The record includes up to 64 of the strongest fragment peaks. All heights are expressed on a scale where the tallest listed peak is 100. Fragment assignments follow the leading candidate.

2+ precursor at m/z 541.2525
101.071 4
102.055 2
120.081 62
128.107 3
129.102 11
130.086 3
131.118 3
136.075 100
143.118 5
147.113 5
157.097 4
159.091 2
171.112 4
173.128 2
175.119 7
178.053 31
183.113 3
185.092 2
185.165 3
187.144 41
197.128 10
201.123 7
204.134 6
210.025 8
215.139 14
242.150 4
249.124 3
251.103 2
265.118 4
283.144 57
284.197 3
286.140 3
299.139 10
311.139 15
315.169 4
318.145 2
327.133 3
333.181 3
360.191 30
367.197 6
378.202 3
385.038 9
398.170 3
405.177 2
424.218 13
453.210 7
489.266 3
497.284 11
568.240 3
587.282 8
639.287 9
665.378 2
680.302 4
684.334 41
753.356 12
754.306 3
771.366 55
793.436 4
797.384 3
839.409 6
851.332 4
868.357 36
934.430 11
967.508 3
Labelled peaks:
147.113: y1 +K
204.134: y2 +G
367.197: y3 +Y
424.218: y4 +G
587.282: y5 +Y
684.334: y6 +P
771.366: y7 +S
934.430: y8 +Y
311.139: b2 +FY
398.170: b3 +S
129.102: y1-H2O
130.086: y1-NH3
753.356: y7-H2O
283.144: a2
157.097: int. SP-CO
185.092: int. SP
251.103: int. YS
318.145: int. PYG
405.177: int. SPYG
120.081: immonium F
136.075: immonium Y
Proposed peptide: FYSPYGYGK (confidence 99%)
Formula: C54H68N10O14 | Theoretical neutral mass: 1080.4916 Da | Mass error: -1.1 ppm | Protein: Polyadenylate-binding protein 2-like (LOC104212623, A0A1U7VD59) | Residues whose order the peaks leave open: none

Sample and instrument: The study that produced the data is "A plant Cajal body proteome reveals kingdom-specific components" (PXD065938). Sample source (organism): Nicotiana benthamiana. Sample conditions: material: leaf nuclear fractions and isolated Cajal bodies; extract: fluorescence-activated sorted nuclei and particles, crosslink reversed; method: label-free, Orbitrap Exploris 480, top20 HCD; pooled peak list. Enzyme: trypsin. Fragments with a clear isotope pattern were recalculated as singly charged ions.